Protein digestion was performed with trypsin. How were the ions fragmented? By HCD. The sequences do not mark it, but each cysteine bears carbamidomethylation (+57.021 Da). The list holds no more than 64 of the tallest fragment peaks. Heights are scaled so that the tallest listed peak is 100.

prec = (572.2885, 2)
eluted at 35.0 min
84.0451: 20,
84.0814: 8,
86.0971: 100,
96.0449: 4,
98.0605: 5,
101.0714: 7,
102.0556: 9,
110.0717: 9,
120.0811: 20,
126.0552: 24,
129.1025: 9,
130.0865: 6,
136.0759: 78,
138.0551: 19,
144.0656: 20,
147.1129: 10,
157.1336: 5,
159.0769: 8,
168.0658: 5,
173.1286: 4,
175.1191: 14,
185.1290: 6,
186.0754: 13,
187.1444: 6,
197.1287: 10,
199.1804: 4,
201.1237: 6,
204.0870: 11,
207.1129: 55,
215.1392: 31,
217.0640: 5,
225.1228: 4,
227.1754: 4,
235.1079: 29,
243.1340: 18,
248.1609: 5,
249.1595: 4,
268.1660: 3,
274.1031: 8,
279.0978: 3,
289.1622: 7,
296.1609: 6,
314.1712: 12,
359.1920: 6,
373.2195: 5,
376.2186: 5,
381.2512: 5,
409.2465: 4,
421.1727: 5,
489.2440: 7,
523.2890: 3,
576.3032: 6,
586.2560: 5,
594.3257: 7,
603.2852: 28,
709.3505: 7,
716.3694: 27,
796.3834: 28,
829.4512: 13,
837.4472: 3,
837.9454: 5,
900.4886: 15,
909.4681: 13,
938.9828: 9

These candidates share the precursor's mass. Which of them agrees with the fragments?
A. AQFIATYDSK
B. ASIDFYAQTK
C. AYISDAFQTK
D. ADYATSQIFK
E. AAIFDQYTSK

Chosen: C (AYISDAFQTK). Matched b and y ions stand at 1 for A, 4 for B, 9 for C, 2 for D and 1 for E.

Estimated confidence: 99%
Peak assignments:
mz,ion
84.05,immonium Q-NH3
84.08,immonium K-NH3
86.10,immonium L/I
101.07,immonium Q
120.08,immonium F
129.10,y1-H2O
130.09,y1-NH3
136.08,immonium Y
147.11,y1
173.13,int(IS-CO)
201.12,int(IS)
207.11,a2
235.11,b2
248.16,y2
274.10,int(SDA)
359.19,y3-NH3
376.22,y3
421.17,int(SDAF)
523.29,y4
594.33,y5
709.35,y6
796.38,y7
909.47,y8
Probable second peptide in the scan: ELALINAENR, 2+, precursor 571.81. Ions: y1 175.12, b2 243.13, y2 289.16, b3 314.17, y4 489.24, y5 603.29, y6 716.37, y7 829.45, y8 900.49